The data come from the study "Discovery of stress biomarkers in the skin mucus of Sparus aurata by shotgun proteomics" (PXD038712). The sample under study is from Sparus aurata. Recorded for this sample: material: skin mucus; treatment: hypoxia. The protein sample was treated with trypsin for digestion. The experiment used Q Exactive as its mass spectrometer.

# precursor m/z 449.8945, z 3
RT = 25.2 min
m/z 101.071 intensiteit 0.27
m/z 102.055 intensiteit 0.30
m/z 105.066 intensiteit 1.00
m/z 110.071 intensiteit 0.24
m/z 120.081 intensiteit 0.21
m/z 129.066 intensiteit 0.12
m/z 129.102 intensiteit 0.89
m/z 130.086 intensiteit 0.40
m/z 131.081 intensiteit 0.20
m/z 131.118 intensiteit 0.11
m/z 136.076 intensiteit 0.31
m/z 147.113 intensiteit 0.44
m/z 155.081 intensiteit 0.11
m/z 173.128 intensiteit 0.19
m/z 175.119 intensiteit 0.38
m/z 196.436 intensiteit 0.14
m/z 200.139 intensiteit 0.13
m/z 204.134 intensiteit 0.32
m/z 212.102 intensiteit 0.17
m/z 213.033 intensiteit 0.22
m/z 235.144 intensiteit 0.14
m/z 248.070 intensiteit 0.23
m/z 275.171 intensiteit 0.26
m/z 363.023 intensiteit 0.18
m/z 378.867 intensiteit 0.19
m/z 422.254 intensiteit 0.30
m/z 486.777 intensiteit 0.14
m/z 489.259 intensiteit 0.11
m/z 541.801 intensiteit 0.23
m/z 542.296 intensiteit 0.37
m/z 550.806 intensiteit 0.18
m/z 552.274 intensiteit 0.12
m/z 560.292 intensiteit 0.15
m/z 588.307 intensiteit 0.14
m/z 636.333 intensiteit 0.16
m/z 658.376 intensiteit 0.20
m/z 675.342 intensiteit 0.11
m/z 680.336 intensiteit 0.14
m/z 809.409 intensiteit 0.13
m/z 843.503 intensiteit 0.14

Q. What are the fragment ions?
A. y1 147.11, y2 204.13, y3 275.17, y8 843.50, y8(2+) 422.25, y9(2+) 486.78, y10(2+) 550.81, b2 248.07, y1-H2O 129.10, y1-NH3 130.09, y10-H2O(2+) 541.80, y10-NH3(2+) 542.30, imm. Q 101.07, imm. E 102.06

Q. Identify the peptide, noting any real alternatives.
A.
#1 SC(cam)QEAERLVAGK	firm, 99%

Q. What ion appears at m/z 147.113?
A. Identity of m/z 147.113: y1 - the last residue (K), charge 1+.

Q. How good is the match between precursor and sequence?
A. m/z (calc) = 449.8944; error = +0.3 ppm.

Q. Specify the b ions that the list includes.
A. b2.